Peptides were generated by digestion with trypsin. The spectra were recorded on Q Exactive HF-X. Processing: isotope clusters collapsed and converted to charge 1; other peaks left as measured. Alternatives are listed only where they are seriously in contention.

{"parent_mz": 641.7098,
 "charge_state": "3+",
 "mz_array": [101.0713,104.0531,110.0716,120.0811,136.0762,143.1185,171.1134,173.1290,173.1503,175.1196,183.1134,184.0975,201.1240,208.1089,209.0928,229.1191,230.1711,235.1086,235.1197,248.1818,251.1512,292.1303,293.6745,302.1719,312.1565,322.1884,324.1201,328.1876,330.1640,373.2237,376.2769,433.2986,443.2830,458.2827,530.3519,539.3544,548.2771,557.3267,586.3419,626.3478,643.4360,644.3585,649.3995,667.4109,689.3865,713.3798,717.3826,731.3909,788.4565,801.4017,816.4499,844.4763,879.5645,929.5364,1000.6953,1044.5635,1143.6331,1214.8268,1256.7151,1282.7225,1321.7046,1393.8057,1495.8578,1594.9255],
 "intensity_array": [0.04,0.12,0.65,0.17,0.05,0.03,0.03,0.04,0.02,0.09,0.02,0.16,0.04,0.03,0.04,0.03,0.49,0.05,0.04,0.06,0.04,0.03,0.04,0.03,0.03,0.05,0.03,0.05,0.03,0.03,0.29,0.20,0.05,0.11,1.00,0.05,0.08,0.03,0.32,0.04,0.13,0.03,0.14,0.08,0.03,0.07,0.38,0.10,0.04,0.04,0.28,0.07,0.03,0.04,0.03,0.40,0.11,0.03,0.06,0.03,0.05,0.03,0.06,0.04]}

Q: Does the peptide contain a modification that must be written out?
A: Affirmative: a TMT 6/10/11-plex tag on the N-terminus, succinylation on K1 and a TMT 6/10/11-plex tag on K12.

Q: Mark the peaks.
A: 376.2769 y1, 433.2986 y2, 530.3519 y3, 667.4109 y4, 879.5645 y6, 458.2827 b1, 586.3419 b2, 293.6745 b2^2+, 717.3826 b3, 816.4499 b4, 929.5364 b5, 1044.5635 b6, 1143.6331 b7, 1256.7151 b8, 649.3995 y4-H2O, 689.3865 a3, 788.4565 a4, 201.1240 int(ID-CO), 229.1191 int(ID), 235.1197 int(HP), 251.1512 int(LH), 328.1876 int(VID), 101.0713 Q immonium, 104.0531 M immonium, 110.0716 H immonium, 230.1711 tag ion

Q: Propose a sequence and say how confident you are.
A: [+229.1629]-K[+100.0160]QMVIDVLHPGK[+229.1629]
Assignment confidence: fairly confident, 90%

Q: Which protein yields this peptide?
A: Small ribosomal subunit protein eS24 (RPS24, P62847), residues 21 to 32.

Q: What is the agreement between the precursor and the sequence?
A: The theoretical value, m/z 641.7094, yields a relative error of +0.6 ppm.

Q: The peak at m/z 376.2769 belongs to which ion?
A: m/z 376.2769 is assigned as y1, that is, the last residue (K), charge 1+.

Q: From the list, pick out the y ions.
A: y1, y2, y3, y4 and y6.